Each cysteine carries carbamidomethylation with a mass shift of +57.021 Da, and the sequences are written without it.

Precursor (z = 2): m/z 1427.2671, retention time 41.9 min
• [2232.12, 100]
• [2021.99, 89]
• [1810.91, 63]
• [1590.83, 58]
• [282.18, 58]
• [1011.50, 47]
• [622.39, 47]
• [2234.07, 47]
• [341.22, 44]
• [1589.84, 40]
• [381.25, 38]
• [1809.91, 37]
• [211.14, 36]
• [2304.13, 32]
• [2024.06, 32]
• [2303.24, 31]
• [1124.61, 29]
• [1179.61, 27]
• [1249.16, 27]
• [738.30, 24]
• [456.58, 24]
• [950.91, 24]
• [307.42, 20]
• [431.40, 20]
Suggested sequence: VIQPLAPIPDGYPELASVNFGNSTVVR, 60%; alternatively something else, 40%
Measured neutral mass: 2852.520 Da
Marked peaks:
- 2232.12: y21
- 2021.99: y19
- 1810.91: y17 iso1
- 282.18: internal PLA
- 1011.50: y19^2
- 622.39: b6
- 341.22: b3
- 1589.84: y15
- 1809.91: y17
- 211.14: internal PL
- 1179.61: y11

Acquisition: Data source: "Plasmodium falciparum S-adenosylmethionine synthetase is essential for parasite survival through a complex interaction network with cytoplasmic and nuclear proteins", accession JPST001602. Recorded for this sample: organism: Plasmodium falciparum; strain: NF54; extract: streptavidin pull-down of biotinylated proteins; method: nanoLC-MS/MS Orbitrap Exploris 480 DDA positive mode. The digestion used trypsin. Fragmentation = HCD.